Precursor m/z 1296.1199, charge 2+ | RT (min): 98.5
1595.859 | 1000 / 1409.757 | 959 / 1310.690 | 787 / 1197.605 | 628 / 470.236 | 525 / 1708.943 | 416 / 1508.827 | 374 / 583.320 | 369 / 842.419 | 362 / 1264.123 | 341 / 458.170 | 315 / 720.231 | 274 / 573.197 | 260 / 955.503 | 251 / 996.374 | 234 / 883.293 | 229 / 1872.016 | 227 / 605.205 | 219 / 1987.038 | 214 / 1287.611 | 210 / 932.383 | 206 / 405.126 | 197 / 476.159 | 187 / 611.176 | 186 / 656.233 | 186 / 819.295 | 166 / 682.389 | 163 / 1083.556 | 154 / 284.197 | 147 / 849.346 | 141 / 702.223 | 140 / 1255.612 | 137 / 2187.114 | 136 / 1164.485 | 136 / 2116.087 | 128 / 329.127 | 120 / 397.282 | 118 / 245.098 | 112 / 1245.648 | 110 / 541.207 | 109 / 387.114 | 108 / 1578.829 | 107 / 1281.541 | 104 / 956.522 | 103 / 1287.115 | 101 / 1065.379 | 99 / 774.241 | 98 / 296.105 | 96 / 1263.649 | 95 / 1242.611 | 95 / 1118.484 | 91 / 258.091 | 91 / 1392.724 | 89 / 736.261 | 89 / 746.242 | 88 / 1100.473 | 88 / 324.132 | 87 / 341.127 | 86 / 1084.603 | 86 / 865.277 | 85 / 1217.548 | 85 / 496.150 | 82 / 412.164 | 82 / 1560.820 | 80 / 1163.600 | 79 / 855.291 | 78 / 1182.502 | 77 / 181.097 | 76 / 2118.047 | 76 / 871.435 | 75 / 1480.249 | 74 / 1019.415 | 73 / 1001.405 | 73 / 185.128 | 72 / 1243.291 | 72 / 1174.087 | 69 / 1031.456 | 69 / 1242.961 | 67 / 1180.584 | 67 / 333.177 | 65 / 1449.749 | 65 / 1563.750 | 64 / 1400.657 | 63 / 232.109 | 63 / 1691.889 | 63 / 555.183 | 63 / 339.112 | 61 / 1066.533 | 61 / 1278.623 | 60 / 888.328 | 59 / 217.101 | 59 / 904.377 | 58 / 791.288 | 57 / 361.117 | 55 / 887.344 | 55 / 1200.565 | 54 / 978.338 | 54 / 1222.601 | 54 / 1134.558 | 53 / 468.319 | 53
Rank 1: M[+15.9949]PC[+57.0215]AEDYLSVVLNQLC[+57.0215]VLHE[+57.0215]K (moderate)
Observed mass: 2590.225 Da
Fragment ions: 1595.859 (y13), 1409.757 (y11), 1310.690 (y10), 1197.605 (y9), 470.236 (y3), 1708.943 (y14), 1508.827 (y12), 583.320 (y4), 842.419 (y6), 1264.123 (parent-CH4SO++), 458.170 (int(PC[+57.0215]AE)), 720.231 (b6), 573.197 (int(PC[+57.0215]AED)), 955.503 (y7), 996.374 (b8), 883.293 (b7), 1872.016 (y15), 605.205 (b5), 1987.038 (y16), 1287.611 (parent-NH3++), 932.383 (b8-CH4SO), 405.126 (b3), 476.159 (b4), 656.233 (b6-CH4SO), 819.295 (b7-CH4SO), 682.389 (y5), 1083.556 (y8), 702.223 (b6-H2O), 2187.114 (y18), 2116.087 (y17), 329.127 (int(PC[+57.0215]A)), 245.098 (b2), 541.207 (b5-CH4SO), 387.114 (b3-H2O), 1578.829 (y13-NH3), 1281.541 (b11), 1287.115 (parent-H2O++), 1118.484 (b10-CH4SO), 258.091 (int(PC[+57.0215])), 1392.724 (y11-NH3), 736.261 (int(PC[+57.0215]AEDY)), 324.132 (int(HE[+57.0215])), 341.127 (b3-CH4SO), 1217.548 (b11-CH4SO), 412.164 (b4-CH4SO), 181.097 (b2-CH4SO), 1019.415 (b9-CH4SO), 1180.584 (y9-NH3), 333.177 (y2), 1066.533 (y8-NH3), 217.101 (a2), 361.117 (int(C[+57.0215]AE)), 1222.601 (y20++)

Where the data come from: The sample analysed here came from Homo sapiens. Human fingertip amputations were treated with a silicone finger cap with a reservoir from which wound fluid was collected at regular intervals during regeneration. Wound fluid proteomes were profiled by gel-based LC-MS/MS to characterize four clinically defined regeneration phases (coagulation, hypergranulation, proliferation, epithelialization). Each wound fluid sample was separated on a gel and cut into several regions that were measured separately. Recorded for this sample: material: wound fluid; clinical group: fingertip amputation wound; treatment: silicone finger cap. The digest was prepared with trypsin. The experiment used Q Exactive HF as its mass spectrometer.